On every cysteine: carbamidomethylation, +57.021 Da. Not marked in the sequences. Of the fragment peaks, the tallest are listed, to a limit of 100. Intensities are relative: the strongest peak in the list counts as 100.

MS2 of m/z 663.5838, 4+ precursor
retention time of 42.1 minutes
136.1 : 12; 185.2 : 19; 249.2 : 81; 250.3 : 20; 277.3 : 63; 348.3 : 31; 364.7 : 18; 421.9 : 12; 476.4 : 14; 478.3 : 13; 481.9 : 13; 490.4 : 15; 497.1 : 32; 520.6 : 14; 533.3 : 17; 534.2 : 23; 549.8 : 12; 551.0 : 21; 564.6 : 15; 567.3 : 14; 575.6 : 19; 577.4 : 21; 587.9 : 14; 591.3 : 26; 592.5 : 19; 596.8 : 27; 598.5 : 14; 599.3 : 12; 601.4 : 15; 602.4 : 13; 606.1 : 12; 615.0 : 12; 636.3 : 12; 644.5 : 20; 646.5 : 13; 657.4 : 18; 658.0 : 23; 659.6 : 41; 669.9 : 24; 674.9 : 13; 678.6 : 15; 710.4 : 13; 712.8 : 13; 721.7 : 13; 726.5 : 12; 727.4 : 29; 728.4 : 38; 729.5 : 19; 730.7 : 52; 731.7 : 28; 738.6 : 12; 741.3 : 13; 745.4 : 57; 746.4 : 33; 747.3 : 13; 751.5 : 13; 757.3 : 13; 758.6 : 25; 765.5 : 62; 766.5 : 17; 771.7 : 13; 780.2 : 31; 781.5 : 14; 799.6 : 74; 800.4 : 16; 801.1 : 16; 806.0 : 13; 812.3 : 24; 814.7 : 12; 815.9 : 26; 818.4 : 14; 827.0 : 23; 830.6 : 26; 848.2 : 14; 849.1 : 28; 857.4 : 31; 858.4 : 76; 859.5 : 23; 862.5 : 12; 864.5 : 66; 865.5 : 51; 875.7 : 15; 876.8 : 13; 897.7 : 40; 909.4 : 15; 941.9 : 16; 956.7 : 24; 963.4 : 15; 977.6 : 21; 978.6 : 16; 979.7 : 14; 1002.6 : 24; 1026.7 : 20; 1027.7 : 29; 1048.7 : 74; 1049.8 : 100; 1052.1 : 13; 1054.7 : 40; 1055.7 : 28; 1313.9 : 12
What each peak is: y5 490.4, y6 591.3, y7 728.4, y8 857.4, y12++ 657.4, y13++ 730.7, y14++ 799.6, y15++ 849.1, y16++ 897.7, b4++ 249.2, b6 745.4, b7 858.4, b8++ 478.3, b9 1054.7, b11++ 669.9, b12++ 751.5, b13++ 780.2, b6-H2O 727.4, imm Y 136.1, y7 13C 729.5, b6 13C 746.4, b7 13C 859.5, b9 13C 1055.7
Best match: (carb)-ARPEFTLPVHFYGHVEHTSQGAK [tentative, 60%]; else other [tentative, 40%]

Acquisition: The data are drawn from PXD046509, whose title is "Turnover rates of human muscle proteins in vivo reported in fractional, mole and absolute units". Biological source: Homo sapiens. Recorded for this sample: material: vastus lateralis muscle; clinical group: healthy, physically active; treatment: daily deuterium oxide (D2O) intake; time: day 8 of D2O intake. The digesting enzyme was trypsin. Precursors were fragmented using HCD; instrument: Q Exactive HF. Fragment tolerance: 0.5 m/z.